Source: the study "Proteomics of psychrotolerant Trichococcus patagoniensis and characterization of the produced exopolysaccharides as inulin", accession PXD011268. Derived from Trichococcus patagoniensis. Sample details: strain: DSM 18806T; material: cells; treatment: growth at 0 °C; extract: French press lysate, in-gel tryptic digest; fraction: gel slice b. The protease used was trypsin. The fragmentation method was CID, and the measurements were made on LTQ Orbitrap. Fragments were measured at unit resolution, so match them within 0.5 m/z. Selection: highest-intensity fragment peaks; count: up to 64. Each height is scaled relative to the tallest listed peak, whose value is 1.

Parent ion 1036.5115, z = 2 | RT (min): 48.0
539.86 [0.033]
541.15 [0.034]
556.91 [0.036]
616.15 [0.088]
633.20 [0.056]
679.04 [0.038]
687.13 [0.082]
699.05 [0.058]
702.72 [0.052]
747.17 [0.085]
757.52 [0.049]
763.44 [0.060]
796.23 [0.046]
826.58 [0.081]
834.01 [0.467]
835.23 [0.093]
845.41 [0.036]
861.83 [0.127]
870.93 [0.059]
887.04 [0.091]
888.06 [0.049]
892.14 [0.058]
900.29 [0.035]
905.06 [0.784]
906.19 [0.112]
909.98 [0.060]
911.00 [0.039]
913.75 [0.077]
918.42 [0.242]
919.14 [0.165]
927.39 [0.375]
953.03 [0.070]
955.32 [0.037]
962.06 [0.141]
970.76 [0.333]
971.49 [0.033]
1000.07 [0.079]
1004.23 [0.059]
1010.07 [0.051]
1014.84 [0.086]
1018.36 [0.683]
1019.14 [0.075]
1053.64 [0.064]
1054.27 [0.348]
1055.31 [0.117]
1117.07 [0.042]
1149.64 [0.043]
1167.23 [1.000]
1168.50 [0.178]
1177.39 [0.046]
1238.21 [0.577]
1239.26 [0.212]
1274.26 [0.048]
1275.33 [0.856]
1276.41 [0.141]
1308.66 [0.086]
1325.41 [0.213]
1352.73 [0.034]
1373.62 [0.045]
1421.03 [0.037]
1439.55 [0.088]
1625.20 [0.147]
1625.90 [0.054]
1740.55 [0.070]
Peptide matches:
1. SFDWYKQVIASNGEDLSI (almost certain, 99%)
Share of listed intensity explained: 63%
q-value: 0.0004
Neutral mass: 2071.008 Da
Residues the ladder does not order: S1-F2, W4-Y5, K6-Q7, G13-D15
Assignments:
633.20: y6
687.13: y13++
699.05: b5
747.17: y7
834.01: y8
861.83: y15++
887.04: y9-H2O
905.06: y9
906.19: y9 isotope
919.14: y16++
927.39: b16++
955.32: b7
970.76: b17++
1018.36: y10
1054.27: b8
1055.31: b8 isotope
1167.23: b9
1238.21: b10
1239.26: b10 isotope
1325.41: b11
1373.62: y13
1439.55: b12
1740.55: b15